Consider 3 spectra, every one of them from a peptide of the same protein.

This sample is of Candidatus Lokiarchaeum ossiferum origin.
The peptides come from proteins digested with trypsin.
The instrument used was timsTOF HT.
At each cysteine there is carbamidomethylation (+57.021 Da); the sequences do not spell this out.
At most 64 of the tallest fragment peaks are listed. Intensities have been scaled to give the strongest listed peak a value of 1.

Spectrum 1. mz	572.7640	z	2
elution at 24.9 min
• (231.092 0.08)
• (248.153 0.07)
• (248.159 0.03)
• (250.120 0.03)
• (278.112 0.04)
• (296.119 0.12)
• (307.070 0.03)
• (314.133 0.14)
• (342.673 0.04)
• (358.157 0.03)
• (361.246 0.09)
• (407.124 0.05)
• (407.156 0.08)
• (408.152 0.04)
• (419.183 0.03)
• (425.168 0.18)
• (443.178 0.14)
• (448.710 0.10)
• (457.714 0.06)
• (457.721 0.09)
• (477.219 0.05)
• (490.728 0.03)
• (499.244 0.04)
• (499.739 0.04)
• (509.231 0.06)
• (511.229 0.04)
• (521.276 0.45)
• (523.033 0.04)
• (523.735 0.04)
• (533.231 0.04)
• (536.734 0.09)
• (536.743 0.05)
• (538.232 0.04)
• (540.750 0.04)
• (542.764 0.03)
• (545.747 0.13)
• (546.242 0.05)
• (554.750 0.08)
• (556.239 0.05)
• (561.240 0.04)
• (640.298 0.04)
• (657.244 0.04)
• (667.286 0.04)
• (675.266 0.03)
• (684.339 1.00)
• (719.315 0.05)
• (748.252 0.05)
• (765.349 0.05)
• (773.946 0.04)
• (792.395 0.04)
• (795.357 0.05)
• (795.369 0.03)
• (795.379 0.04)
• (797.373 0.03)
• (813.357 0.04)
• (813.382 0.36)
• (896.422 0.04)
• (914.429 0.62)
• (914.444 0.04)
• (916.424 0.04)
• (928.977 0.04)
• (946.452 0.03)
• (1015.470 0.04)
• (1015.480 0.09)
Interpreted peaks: 248.159 (y2), 314.133 (b3-H2O), 342.673 (y5(2+)), 361.246 (y3), 443.178 (b4-H2O), 448.710 (y7-H2O(2+)), 457.721 (y7(2+)), 521.276 (y4), 538.232 (int YCLT), 684.339 (y5), 795.369 (y6-H2O), 813.382 (y6), 896.422 (y7-H2O), 914.429 (y7), 1015.480 (y8)
Call: ETTEYCLTK 99%

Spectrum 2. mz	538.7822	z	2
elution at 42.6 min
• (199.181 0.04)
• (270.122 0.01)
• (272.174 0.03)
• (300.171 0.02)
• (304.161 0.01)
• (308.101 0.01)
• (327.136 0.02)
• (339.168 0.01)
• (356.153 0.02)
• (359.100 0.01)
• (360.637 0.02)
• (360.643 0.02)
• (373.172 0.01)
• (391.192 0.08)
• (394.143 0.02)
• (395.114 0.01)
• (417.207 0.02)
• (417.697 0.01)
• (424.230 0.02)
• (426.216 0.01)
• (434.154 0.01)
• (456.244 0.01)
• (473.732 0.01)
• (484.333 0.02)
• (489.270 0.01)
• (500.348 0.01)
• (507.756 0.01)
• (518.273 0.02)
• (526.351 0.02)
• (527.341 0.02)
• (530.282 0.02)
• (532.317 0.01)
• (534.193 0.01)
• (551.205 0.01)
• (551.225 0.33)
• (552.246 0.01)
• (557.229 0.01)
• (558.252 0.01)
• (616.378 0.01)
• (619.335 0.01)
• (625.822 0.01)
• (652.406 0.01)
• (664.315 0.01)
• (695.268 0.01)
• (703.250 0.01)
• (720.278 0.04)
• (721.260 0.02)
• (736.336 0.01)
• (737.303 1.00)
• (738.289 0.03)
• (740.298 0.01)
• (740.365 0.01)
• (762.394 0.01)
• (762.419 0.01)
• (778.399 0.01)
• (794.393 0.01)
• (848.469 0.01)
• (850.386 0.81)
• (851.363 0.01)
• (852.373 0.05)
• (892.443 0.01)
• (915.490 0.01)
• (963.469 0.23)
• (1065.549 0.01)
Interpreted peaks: 199.181 (a2), 272.174 (int IW-CO), 300.171 (int IW), 304.161 (y2), 360.643 (y5-NH3(2+)), 391.192 (y3), 534.193 (y4-NH3), 551.225 (y4), 720.278 (y5-NH3), 737.303 (y5), 850.386 (y6), 963.469 (y7)
Call: ILIWCSER 99%

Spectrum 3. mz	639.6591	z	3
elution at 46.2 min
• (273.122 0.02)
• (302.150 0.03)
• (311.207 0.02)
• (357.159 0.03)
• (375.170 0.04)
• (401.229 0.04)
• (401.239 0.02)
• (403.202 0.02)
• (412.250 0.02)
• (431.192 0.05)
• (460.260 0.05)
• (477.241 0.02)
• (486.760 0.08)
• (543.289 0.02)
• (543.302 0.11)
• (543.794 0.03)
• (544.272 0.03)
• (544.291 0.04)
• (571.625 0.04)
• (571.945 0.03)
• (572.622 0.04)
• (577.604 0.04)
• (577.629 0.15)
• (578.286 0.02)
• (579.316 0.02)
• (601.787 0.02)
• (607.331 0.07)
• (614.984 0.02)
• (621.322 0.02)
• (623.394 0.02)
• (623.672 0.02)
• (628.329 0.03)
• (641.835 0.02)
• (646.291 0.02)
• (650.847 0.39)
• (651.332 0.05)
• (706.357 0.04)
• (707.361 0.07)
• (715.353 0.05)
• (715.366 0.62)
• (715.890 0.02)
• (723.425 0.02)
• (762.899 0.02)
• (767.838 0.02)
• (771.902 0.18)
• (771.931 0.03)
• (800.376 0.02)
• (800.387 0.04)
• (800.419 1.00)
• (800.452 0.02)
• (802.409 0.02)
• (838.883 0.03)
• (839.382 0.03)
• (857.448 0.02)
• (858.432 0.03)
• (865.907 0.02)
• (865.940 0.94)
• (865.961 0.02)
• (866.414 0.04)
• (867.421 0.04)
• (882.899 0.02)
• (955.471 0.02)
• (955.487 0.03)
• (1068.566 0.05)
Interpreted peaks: 357.159 (b4-H2O), 375.170 (b4), 486.760 (y8(2+)), 543.302 (y9(2+)), 577.629 (y15(3+)), 607.331 (y10(2+)), 623.394 (y5-NH3), 641.835 (y11-H2O(2+)), 650.847 (y11(2+)), 706.357 (y12-H2O(2+)), 715.366 (y12(2+)), 762.899 (y13-H2O(2+)), 771.902 (y13(2+)), 800.419 (y14(2+)), 800.452 (y6), 865.940 (y15(2+)), 955.471 (y8-NH3), 1068.566 (y9-NH3)
Call: SVMGLESQIGDCIVRPR 99%

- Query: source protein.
  FAD-binding PCMH-type domain-containing protein (NEF87_004856, A0ABY6I174).

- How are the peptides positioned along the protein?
  SVMGLESQIGDCIVRPR (37-53), ILIWCSER (61-68), ETTEYCLTK (439-447).

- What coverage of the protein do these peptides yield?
  Residues covered: 34; residues in the protein: 495; coverage: 7%.